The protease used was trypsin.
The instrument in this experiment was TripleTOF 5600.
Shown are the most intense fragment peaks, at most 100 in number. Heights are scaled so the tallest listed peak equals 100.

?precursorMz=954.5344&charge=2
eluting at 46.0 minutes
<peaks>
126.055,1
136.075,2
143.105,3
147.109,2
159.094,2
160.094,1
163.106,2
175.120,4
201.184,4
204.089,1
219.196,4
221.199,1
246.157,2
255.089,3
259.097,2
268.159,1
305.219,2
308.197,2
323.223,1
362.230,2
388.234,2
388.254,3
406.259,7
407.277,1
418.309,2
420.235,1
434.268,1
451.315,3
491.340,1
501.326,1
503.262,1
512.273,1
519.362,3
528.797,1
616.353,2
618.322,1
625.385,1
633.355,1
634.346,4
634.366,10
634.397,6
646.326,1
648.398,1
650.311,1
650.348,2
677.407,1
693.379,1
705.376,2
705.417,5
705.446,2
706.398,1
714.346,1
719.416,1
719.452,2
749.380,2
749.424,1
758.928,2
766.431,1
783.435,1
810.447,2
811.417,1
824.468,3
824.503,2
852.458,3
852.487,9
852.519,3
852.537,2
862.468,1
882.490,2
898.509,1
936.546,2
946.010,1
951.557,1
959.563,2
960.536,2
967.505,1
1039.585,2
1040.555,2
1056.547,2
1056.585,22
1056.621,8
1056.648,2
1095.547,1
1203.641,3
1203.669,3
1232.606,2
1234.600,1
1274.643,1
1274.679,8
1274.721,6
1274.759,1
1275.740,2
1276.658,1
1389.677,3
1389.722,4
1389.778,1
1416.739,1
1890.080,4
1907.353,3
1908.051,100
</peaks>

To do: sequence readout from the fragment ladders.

Taking the precursor at m/z 954.5344 with its charge of 2+, we get a neutral mass of 1907.054 Da.

The y series is read from the C-terminus and starts from water plus a proton (19.018):
y1 175.120: +156.102 = R
y2 246.157: +71.037 = A
y? 503.262: +257.105 = a gap that fits A + W, or E + Q (order open)
y? 749.380: +246.118 = a gap that fits F + V, or M(+15.99) + V (order open)
y? 862.468: +113.088 = L/I
y? 1056.585: +194.117 = a gap consistent with P + P
y? 1203.641: +147.056 = F
y? 1274.679: +71.038 = A
y? 1389.722: +115.043 = D
From the final y ion to the full peptide (MH+): 518.34 = a gap that fits L/I + T, after taking off the terminal +304.21 (order open)

From the N-terminus, the b series, with one proton (1.007) as its origin:
b1 406.259: +405.252 = T with the terminal +304.21
b3 634.366: +228.107 = a gap that fits D + L/I, or E + V, or M + P (order open)
b4 705.417: +71.051 = A
b5 852.487: +147.070 = F

The complement of y 1389.722 lies 113.09 from b 406.259: L/I

Sequence with mass gaps: [+304.2054]-TLDAF[gap 194.117]L[gap 246.118][gap 257.105]AR. Each L may be isoleucine.

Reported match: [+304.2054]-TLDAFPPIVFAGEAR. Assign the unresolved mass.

194.117: PP, 194.106 by calculation
246.118: VF, 246.137 by calculation
257.105: AGE, 257.101 by calculation
Calculated mass 1907.046 Da; observed 1907.054 Da.

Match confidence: secure
Fragment assignments: 1908.051 precursor, 1056.585 y10, 634.366 b3, 852.487 b5, 1274.679 y12, 406.259 b1, 705.417 b4, 1389.722 y13, 175.120 y1, 1203.641 y11, 246.157 y2, 308.197 PPI internal, 749.380 y7, 616.353 b3-H2O, 503.262 y5, 862.468 y8, 528.797 y10^2+, 501.326 b2-H2O, 946.010 precursor-NH3^2+, 491.340 a2